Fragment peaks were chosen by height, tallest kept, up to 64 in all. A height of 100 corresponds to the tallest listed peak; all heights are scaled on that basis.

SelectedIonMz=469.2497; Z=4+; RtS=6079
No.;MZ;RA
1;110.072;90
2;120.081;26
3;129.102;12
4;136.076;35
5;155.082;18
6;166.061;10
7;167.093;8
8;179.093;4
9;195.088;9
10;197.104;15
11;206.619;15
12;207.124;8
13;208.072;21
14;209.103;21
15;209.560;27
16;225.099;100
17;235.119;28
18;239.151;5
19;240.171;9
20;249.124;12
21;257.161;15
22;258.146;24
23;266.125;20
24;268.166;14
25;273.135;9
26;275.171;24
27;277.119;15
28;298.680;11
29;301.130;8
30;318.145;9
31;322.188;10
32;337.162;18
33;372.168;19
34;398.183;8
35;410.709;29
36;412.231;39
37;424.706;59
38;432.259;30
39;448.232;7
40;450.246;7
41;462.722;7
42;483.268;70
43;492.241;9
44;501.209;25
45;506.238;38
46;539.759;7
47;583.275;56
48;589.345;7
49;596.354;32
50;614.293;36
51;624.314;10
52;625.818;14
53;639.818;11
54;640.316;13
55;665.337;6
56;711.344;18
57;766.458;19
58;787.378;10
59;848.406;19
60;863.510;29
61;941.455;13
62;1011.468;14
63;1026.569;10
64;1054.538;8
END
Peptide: SHFELPHYPGLLAHQK, probability 99%
Explained intensity: 84% | Bonds covered: 13 of 15 | Protein: Mucin-7 (MUC7, Q8TAX7) | Residues: 41-56 | Precursor neutral mass: 1872.970 Da
Peak identities:
y2 275.171
y3 412.231
y3++ 206.619
y4 483.268
y5 596.354
y5++ 298.680
y7 766.458
y8 863.510
y8++ 432.259
y9 1026.569
b2 225.099
b3 372.168
b4 501.209
b5 614.293
b6 711.344
b7 848.406
b7++ 424.706
b8 1011.468
b8++ 506.238
b10++ 583.275
b11++ 639.818
y1-H2O 129.102
y2-H2O 257.161
y2-NH3 258.146
a2 197.104
internal PG 155.082
internal PH-CO 207.124
internal AH 209.103
internal PH 235.119
internal FE-CO 249.124
internal HQ 266.125
internal PGL 268.166
internal HY-CO 273.135
internal FE 277.119
internal HY 301.130
internal YPG 318.145
internal LAH 322.188
internal AHQ 337.162
internal PHY 398.183
internal LAHQ 450.246
internal PGLLAH 589.345
internal PHYPGL 665.337
immonium H 110.072
immonium F 120.081
immonium Y 136.076
b11++ isotope 640.316

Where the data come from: Derived from Homo sapiens. The sample: material: stimulated saliva; extract: LysC and trypsin digest; method: nano-LC C18 reversed phase, Q Exactive HF, top12 DDA HCD. Enzyme used for proteolysis: trypsin. Ion dissociation was performed by HCD.